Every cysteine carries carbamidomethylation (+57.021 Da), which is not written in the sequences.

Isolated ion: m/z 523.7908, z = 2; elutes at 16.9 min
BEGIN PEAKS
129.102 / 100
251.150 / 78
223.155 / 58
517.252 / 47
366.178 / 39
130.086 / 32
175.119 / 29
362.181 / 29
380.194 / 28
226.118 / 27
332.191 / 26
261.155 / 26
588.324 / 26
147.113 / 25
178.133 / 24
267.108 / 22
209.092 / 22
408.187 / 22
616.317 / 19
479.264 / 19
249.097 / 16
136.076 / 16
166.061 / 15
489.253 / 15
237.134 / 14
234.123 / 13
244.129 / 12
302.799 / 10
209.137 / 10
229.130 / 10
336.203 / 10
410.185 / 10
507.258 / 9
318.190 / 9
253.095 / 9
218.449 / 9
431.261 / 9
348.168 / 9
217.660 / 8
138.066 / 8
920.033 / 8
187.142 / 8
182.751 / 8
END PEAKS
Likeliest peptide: HLEHVVANK 99%
Monoisotopic mass: 1045.5669 Da
Share of listed intensity explained: 71%
Bond coverage: 7 of 8
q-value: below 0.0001
Source protein: UPF0325 protein PMI2289 (PMI2289, B4F2D7)
Residues: 106-114
Taxon: Proteus mirabilis
Precursor neutral mass: 1045.567 Da
Annotated peaks:
BEGIN PEAKS
129.102 / 100 "y1-18"
251.150 / 78 "b2"
223.155 / 58 "a2"
517.252 / 47 "b4"
366.178 / 39 "internal-EHV"
130.086 / 32 "y1-17"
175.119 / 29 "?"
362.181 / 29 "b3-18"
380.194 / 28 "b3"
226.118 / 27 "?"
332.191 / 26 "y3"
261.155 / 26 "y2"
588.324 / 26 "a5"
147.113 / 25 "y1"
178.133 / 24 "?"
267.108 / 22 "internal-EH"
209.092 / 22 "?"
408.187 / 22 "?"
616.317 / 19 "b5"
479.264 / 19 "internal-LEHV"
249.097 / 16 "internal-EH-18"
136.076 / 16 "?"
166.061 / 15 "?"
489.253 / 15 "a4"
237.134 / 14 "internal-HV"
234.123 / 13 "?"
244.129 / 12 "y2-17"
302.799 / 10 "?"
209.137 / 10 "internal-HV-28"
229.130 / 10 "?"
336.203 / 10 "internal-HVV"
410.185 / 10 "?"
507.258 / 9 "?"
318.190 / 9 "?"
253.095 / 9 "?"
218.449 / 9 "?"
431.261 / 9 "y4"
348.168 / 9 "internal-EHV-18"
217.660 / 8 "?"
138.066 / 8 "?"
920.033 / 8 "?"
187.142 / 8 "?"
182.751 / 8 "?"
END PEAKS

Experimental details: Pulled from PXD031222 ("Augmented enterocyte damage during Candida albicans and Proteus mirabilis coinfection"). Species listed for the study: Candida albicans and Proteus mirabilis HI4320. The sample: strain: HI4320; medium: KBM cell culture medium; treatment: none (unconditioned medium); time: 5 h. The proteins were cleaved with trypsin. Data were collected on Q Exactive HF.